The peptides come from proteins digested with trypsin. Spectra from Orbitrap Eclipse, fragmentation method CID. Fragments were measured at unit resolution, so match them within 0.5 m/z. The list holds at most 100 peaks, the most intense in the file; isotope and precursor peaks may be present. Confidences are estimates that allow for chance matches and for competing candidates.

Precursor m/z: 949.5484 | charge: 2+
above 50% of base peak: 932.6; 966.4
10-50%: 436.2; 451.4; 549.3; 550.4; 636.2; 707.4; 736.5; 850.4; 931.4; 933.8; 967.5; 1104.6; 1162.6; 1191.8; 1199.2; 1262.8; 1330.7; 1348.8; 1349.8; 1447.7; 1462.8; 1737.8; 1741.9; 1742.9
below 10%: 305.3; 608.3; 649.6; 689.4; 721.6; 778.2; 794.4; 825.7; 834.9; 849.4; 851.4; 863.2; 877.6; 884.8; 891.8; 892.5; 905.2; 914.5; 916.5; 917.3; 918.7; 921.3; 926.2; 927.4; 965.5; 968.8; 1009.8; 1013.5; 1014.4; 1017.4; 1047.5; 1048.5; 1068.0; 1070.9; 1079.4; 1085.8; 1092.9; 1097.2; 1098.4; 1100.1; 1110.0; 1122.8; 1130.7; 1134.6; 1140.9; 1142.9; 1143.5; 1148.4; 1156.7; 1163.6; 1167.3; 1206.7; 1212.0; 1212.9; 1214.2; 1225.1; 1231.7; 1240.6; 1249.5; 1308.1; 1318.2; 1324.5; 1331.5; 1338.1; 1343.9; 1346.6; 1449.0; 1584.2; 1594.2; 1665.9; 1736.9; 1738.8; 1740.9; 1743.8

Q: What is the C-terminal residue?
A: It is lysine (K).

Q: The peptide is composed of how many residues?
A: 13 amino acid residues.

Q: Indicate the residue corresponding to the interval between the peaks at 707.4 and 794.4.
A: Peak-to-peak difference 87.0; matches serine (S), residue mass 87.0.

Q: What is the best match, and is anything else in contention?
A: (tmtpro)-MLSASGDPVSVVK(tmtpro) (very strong, 99%)

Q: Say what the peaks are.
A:
m/z 451.4: y1
m/z 550.4: y2
m/z 649.6: y3
m/z 736.5: y4
m/z 932.6: y6
m/z 1104.6: y8
m/z 1191.8: y9
m/z 1262.8: y10
m/z 1349.8: y11
m/z 1462.8: y12
m/z 436.2: b1
m/z 549.3: b2
m/z 636.2: b3
m/z 707.4: b4
m/z 794.4: b5
m/z 966.4: b7
m/z 1162.6: b9
m/z 1249.5: b10
m/z 1348.8: b11
m/z 1447.7: b12
m/z 689.4: b4-H2O
m/z 1231.7: b10-H2O
m/z 1330.7: b11-H2O
m/z 608.3: a3
m/z 1134.6: a9
m/z 967.5: b7 13C
m/z 1163.6: b9 13C

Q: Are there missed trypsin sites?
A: No.

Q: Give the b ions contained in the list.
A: b1, b2, b3, b4, b5, b7, b9, b10, b11 and b12.

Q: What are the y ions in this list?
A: y1, y2, y3, y4, y6, y8, y9, y10, y11 and y12.

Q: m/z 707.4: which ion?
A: What appears at m/z 707.4 is b4, namely the first 4 residues (MLSA), charge 1+.